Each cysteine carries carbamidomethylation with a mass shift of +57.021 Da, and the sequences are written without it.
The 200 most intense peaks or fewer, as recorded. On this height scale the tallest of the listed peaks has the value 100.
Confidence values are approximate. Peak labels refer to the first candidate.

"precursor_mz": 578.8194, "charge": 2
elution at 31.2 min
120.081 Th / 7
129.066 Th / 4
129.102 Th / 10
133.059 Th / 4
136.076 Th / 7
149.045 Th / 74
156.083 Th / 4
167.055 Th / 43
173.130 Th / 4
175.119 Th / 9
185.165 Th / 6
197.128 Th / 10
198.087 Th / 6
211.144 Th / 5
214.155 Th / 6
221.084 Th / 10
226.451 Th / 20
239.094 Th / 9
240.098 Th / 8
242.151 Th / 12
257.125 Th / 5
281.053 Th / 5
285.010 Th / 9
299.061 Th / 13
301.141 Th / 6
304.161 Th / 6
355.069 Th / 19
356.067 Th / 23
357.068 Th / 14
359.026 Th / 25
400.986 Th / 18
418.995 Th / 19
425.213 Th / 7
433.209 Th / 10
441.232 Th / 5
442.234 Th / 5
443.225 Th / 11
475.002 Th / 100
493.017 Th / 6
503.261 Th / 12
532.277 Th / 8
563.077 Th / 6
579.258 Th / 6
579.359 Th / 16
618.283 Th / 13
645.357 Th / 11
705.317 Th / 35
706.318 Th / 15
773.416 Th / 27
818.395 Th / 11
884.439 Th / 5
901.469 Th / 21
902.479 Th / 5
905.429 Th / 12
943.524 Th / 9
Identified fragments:
175.119: y1
304.161: y2
433.209: y3
532.277: y4
645.357: y5
773.416: y6
884.439: y7-NH3
901.469: y7
902.479: y7 13C
ID: AALQQLVEER (prob. 90%)
Modified residues: none
Cleavages seen: 7 of 9
Measured neutral mass: 1155.624 Da
Residues whose order the peaks leave open: A1-L3

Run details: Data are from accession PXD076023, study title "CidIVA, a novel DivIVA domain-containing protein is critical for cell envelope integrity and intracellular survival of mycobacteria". The study examines the function of DivIVA-domain proteins of Mycobacterium smegmatis, here the interaction partners of Msm5083 in lipid biogenesis. Anti-FLAG immunoprecipitates from a strain expressing 3XFLAG-tagged Msm5083 and from a control strain carrying the empty 3XFLAG vector, both grown 12 h, were compared in four biological replicates each. Protease for the digest: trypsin. The fragmentation method was HCD, and the measurements were made on orbitrap.